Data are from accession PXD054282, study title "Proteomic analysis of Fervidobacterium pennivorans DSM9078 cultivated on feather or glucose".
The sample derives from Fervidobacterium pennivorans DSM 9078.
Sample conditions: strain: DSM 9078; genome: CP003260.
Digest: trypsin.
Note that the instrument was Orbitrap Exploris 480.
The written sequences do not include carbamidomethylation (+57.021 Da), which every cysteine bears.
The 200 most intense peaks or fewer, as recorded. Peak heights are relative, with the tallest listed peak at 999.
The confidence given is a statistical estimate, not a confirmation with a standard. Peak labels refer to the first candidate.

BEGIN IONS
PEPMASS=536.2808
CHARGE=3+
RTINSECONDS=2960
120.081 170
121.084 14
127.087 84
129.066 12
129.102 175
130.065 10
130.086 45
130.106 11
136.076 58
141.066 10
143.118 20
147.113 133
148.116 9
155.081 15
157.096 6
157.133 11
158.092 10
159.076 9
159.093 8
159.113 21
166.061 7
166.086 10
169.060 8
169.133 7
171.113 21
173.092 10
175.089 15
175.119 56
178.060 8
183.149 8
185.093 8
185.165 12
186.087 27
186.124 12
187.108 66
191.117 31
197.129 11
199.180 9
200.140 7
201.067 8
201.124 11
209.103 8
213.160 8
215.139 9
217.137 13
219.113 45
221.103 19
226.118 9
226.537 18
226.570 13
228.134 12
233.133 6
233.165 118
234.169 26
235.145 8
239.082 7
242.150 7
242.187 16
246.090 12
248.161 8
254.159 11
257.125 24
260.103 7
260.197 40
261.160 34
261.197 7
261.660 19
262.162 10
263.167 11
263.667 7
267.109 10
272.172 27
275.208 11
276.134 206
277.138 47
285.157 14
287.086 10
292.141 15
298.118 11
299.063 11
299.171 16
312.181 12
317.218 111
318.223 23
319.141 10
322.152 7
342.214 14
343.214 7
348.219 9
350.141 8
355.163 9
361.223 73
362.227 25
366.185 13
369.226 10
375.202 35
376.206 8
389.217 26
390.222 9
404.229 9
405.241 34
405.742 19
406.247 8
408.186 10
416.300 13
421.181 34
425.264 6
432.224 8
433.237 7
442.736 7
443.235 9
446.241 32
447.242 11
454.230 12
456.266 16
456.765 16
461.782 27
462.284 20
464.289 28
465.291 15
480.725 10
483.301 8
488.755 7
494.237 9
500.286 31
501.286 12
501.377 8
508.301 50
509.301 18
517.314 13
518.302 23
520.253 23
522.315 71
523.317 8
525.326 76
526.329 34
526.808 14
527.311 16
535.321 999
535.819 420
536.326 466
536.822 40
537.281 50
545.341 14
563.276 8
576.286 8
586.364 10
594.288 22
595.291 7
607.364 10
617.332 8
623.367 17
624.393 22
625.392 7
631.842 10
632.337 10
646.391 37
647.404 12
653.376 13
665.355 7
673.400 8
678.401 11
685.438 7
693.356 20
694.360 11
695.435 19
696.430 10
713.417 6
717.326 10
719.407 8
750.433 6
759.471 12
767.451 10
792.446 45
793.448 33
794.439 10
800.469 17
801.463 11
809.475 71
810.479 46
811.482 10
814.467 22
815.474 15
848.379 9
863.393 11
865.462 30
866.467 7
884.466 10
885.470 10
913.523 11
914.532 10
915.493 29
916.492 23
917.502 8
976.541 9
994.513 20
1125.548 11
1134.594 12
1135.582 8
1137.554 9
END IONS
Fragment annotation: [(147.113, "y1 +K"), (416.300, "y3 +LR"), (545.341, "y4 +E"), (646.391, "y5 +T"), (759.471, "y6 +L"), (1134.594, "y9 +DEM"), (631.842, "y10^2+ +K"), (246.090, "b2 +MN"), (717.326, "b6"), (848.379, "b7 +M"), (129.102, "y1-H2O"), (130.086, "y1-NH3"), (200.140, "y3-NH3^2+"), (130.106, "y1-H2O isotope"), (148.116, "y1 isotope")]
Proposed peptides:
1) MNVKDEMLTELRK (confidence 0.90)
Modifications: none
Molecular formula: C67H119N19O22S2
Monoisotopic mass: 1605.8218 Da
Share of listed intensity explained: 8%
Bonds covered: 9 of 12
Source protein: ACT domain-containing protein (Ferpe_0532, H9UAX7)
Neutral mass: 1605.821 Da
Order not shown by the fragments: M1-N2, D5-E6, L11-R12